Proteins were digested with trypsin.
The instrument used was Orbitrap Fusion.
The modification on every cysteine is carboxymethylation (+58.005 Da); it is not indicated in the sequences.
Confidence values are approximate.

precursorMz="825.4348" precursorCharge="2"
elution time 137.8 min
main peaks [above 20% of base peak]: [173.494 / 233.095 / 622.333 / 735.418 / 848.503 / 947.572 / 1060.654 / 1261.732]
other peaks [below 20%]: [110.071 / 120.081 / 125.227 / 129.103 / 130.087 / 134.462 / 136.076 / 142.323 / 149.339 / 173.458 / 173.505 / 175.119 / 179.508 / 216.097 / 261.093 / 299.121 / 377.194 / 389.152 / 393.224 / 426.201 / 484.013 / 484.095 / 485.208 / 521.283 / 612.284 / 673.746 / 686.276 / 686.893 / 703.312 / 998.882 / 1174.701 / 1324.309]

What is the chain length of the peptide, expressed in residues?
Peptide length = 14 residues.

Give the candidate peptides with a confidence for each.
CVQSNIVLLTQAFR
Probability correct: 0.99

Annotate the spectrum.
175.119: y1 | 393.224: y3 | 521.283: y4 | 622.333: y5 | 735.418: y6 | 848.503: y7 | 947.572: y8 | 1060.654: y9 | 1174.701: y10 | 1261.732: y11 | 261.093: b2 | 389.152: b3 | 703.312: b6 | 233.095: a2 | 216.097: int. QS | 120.081: imm(F)

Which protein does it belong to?
Glutaminase kidney isoform, mitochondrial (GLS, O94925), residues 203 to 216.

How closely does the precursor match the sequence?
Taking 825.4376 as the calculated m/z, the error equals -3.4 ppm.

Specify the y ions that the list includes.
y1, y3, y4, y5, y6, y7, y8, y9, y10 and y11.

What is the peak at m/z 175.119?
The m/z 175.119 peak is y1, meaning the last residue (R), charge 1+.